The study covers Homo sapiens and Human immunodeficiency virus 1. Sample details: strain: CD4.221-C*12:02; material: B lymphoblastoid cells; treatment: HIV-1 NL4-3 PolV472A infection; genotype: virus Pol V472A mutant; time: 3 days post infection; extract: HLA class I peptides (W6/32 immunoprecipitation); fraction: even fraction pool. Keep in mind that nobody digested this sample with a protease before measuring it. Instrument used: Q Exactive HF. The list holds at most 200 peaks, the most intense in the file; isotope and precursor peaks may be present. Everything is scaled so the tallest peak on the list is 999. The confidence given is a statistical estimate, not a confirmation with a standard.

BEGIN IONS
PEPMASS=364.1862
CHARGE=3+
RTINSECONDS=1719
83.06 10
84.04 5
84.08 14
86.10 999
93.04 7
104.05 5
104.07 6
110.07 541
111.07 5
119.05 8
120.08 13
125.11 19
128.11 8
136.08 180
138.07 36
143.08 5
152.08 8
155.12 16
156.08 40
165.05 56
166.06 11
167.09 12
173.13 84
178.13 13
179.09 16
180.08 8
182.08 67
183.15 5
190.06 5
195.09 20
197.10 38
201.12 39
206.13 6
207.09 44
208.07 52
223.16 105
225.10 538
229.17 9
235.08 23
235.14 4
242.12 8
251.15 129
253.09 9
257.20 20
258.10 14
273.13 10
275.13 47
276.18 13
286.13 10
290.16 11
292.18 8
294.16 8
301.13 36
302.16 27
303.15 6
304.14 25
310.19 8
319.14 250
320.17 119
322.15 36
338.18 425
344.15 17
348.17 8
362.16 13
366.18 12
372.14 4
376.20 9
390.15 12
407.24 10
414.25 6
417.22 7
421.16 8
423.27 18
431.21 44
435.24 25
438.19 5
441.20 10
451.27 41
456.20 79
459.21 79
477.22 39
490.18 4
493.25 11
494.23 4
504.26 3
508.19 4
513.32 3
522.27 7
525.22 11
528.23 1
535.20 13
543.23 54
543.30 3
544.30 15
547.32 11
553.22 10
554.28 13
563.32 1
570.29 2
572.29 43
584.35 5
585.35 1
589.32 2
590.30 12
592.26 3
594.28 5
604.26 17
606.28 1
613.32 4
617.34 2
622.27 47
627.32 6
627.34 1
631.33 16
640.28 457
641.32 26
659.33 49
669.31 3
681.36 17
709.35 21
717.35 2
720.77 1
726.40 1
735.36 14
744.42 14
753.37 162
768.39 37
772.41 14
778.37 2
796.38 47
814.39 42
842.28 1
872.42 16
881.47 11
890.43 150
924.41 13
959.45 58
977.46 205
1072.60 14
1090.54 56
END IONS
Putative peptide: LSHLPSHHY
How sure: 99%
Modifications: none | Cleavages seen: 8 of 8 | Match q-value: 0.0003 | Species: Homo sapiens | Residues whose order the peaks leave open: none
Peak labels: 86.10 (imm(L/I)), 110.07 (imm(H)), 136.08 (imm(Y)), 173.13 (a2), 182.08 (y1), 197.10 (int(SH-CO)), 201.12 (b2), 207.09 (int(SH-H2O)), 223.16 (int(HL-CO)), 225.10 (int(SH)), 251.15 (int(HL)), 275.13 (int(HH)), 301.13 (y2-H2O), 304.14 (int(PSH-H2O)), 310.19 (a3), 319.14 (y2), 320.17 (b3-H2O), 322.15 (int(PSH)), 338.18 (b3), 344.15 (int(SHH-H2O)), 362.16 (int(SHH)), 423.27 (a4), 435.24 (int(SHLP)), 438.19 (y3-H2O), 451.27 (b4), 456.20 (y3), 459.21 (int(PSHH)), 525.22 (y4-H2O), 543.23 (y4), 617.34 (b6-H2O), 622.27 (y5-H2O), 640.28 (y5), 735.36 (y6-H2O), 744.42 (a7), 753.37 (y6), 772.41 (b7), 872.42 (y7-H2O), 890.43 (y7), 959.45 (y8-H2O), 977.46 (y8), 1090.54 (precursor)